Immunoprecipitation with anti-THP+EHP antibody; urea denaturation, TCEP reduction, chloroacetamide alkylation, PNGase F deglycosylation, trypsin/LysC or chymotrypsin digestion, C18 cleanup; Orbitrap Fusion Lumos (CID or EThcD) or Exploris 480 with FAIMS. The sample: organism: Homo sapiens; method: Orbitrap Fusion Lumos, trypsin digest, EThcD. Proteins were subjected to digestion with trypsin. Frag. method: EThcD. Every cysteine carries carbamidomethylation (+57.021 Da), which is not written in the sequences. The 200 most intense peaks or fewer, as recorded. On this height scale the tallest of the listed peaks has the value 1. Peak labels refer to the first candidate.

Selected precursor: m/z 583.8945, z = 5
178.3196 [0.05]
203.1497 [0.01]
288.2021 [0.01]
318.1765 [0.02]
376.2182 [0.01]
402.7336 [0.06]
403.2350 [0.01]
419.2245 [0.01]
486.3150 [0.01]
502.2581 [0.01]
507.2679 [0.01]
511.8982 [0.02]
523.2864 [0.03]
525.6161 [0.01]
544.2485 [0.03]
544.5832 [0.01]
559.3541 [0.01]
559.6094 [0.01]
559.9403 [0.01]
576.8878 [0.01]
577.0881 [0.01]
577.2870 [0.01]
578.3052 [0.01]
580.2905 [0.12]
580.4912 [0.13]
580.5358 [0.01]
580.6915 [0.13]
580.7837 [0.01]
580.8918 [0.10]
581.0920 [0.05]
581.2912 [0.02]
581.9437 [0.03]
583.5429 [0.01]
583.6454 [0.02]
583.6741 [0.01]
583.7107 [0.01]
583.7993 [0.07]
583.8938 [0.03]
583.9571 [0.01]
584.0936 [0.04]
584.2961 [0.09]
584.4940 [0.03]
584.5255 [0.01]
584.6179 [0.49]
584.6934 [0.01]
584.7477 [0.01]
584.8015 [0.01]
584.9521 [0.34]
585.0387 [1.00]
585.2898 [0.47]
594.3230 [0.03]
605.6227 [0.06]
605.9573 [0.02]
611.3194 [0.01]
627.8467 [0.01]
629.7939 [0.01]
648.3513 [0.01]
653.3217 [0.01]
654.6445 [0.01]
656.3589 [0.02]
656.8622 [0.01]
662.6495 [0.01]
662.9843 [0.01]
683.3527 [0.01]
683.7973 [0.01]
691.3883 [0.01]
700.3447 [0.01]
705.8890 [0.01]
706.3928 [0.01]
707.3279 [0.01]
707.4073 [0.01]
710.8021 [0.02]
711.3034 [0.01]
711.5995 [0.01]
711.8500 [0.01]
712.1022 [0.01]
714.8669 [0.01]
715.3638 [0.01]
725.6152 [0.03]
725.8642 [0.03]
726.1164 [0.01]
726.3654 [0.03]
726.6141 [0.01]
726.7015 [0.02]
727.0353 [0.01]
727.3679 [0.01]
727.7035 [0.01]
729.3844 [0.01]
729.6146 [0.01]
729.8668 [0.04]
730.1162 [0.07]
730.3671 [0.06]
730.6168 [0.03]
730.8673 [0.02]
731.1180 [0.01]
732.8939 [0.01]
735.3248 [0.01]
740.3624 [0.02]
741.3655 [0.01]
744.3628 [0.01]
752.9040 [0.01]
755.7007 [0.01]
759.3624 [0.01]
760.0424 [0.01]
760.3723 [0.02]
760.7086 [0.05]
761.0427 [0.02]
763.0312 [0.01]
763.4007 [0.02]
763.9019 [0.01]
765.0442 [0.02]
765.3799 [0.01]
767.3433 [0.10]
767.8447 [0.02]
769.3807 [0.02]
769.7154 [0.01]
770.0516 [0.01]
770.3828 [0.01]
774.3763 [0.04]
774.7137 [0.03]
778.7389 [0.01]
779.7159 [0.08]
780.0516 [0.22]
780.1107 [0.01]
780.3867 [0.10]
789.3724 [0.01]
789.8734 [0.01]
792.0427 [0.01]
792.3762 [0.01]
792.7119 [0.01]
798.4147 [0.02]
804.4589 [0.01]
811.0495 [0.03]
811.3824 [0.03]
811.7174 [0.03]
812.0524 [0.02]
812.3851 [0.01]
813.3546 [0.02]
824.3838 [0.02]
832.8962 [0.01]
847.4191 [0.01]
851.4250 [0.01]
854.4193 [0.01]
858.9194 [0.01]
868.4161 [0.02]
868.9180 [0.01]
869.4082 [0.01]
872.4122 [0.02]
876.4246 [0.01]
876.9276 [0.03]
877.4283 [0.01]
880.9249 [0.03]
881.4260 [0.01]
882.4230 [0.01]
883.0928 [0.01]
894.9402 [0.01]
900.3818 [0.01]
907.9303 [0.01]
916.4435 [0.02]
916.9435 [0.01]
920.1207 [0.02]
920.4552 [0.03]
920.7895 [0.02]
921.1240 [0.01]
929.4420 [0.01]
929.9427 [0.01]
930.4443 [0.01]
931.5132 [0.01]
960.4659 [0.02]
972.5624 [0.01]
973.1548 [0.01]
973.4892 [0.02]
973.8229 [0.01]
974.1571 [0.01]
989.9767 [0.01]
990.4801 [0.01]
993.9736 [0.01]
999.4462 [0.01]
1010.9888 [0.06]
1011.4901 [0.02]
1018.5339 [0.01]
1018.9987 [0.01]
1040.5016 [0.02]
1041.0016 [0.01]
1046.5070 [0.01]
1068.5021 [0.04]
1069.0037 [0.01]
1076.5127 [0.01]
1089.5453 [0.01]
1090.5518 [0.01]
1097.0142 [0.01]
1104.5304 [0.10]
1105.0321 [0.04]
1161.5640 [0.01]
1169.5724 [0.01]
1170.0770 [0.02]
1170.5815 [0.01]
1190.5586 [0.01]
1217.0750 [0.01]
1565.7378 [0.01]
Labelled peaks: 580.6915 precursor-NH3^5 isotope, 580.4912 precursor-NH3^5, 580.2905 precursor-H2O^5, 580.8918 precursor-NH3^5 2nd isotope, 584.2961 precursor^5 2nd isotope, 730.1162 precursor^4 2nd isotope, 730.3671 precursor^4 3rd isotope, 581.0920 precursor-NH3^5 3rd isotope, 584.0936 precursor^5 isotope, 729.8668 precursor^4 isotope, 583.8938 precursor^5, 811.3824 c22^3 isotope, 584.4940 precursor^5 3rd isotope, 811.0495 c22^3, 920.4552 c25^3 isotope, 811.7174 c22^3 2nd isotope, 920.1207 c25^3, 740.3624 c6, 656.3589 y12^2, 920.7895 c25^3 2nd isotope, 812.0524 c22^3 3rd isotope, 769.3807 z21^3, 729.6146 precursor^4, 662.9843 c17^3 isotope, 656.8622 y12^2 isotope, 921.1240 c25^3 3rd isotope, 869.4082 c7, 662.6495 c17^3, 486.3150 z4, 741.3655 c6 isotope, 929.9427 c16^2 isotope, 929.4420 c16^2, 769.7154 z21^3 isotope, 792.7119 c21^3 2nd isotope, 792.0427 c21^3, 700.3447 c18^3, 930.4443 c16^2 2nd isotope, 288.2021 y2, 525.6161 z15^3, 770.0516 z21^3 2nd isotope, 882.4230 c24^3, 648.3513 z12^2, 763.0312 c20^3, 770.3828 z21^3 3rd isotope, 931.5132 z9, 611.3194 c5, 559.3541 y5, 707.3279 c12^2, 683.3527 z19^3, 792.3762 c21^3 isotope
Shortlist:
1) GM(+15.99)YLLEEDTKEAAHHVQLMGSGTILR: 0.85
2) GMYLLEEDTKEAAHHVQLM(+15.99)GSGTILR: 0.10
The site of the modification is ambiguous.
Modified residues: oxidation on M2
Molecular formula: C125H203N35O41S2
Calculated mass: 2914.4317 Da
Matched intensity: 21%
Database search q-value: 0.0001